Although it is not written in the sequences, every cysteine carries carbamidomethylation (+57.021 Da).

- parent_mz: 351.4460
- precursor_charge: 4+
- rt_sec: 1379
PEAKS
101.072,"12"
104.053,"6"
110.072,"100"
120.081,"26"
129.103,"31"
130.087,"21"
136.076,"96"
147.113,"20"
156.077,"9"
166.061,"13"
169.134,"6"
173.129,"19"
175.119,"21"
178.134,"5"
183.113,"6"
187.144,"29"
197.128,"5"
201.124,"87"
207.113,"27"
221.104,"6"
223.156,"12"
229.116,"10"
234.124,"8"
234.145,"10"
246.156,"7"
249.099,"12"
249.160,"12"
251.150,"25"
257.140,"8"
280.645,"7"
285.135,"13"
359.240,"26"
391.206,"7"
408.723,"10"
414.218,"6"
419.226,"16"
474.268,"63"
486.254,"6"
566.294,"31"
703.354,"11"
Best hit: TIQHLIHHFEK, weak
Precursor neutral mass: 1401.755 Da
Matched peaks:
  101.072 immonium Q
  110.072 immonium H
  120.081 immonium F
  129.103 y(1)-H2O
  130.087 y(1)-NH3
  147.113 y(1)
  187.144 a(2)
  197.128 b(2)-H2O
  280.645 y(4)++

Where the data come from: Proteins were digested with trypsin. Dissociation method: HCD.